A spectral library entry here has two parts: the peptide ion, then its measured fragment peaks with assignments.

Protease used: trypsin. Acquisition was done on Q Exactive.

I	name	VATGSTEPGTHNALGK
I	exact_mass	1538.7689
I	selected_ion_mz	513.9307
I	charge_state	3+
Ion at 110.071, int. 14 [imm. H]
Ion at 129.103, int. 26 [y1-18]
Ion at 130.086, int. 13 [y1-17]
Ion at 131.082, int. 10 [int(TG-28)]
Ion at 136.076, int. 13
Ion at 143.118, int. 100 [a2]
Ion at 145.097, int. 5 [int(AT-28)]
Ion at 147.113, int. 17 [y1]
Ion at 159.076, int. 22 [int(TG)]
Ion at 171.076, int. 13
Ion at 171.113, int. 82 [b2]
Ion at 173.092, int. 12 [int(AT)]
Ion at 175.119, int. 6
Ion at 186.124, int. 5 [y2-18]
Ion at 187.071, int. 5
Ion at 199.180, int. 18
Ion at 204.134, int. 37 [y2]
Ion at 210.088, int. 6
Ion at 228.098, int. 22
Ion at 231.097, int. 12 [int(TE)]
Ion at 300.119, int. 6
Ion at 311.135, int. 11
Ion at 317.219, int. 15 [y3]
Ion at 329.146, int. 9
Ion at 440.177, int. 6
Ion at 447.745, int. 51 [y9(2+)]
Ion at 458.185, int. 5
Ion at 502.296, int. 14 [y5]
Ion at 503.255, int. 6 [y10-18(2+)]
Ion at 606.304, int. 10 [y12(2+)]
Ion at 634.813, int. 11 [y13(2+)]
Ion at 685.343, int. 13 [y14(2+)]
Ion at 685.840, int. 15 [y14(2+) 13C]
Ion at 691.346, int. 6
Ion at 711.852, int. 5 [y15-18(2+)]
Ion at 721.355, int. 6
Ion at 797.426, int. 6 [y8]
Ion at 802.359, int. 14
Ion at 894.480, int. 87 [y9]
Ion at 1023.505, int. 10
//
Chance of being right: 0.99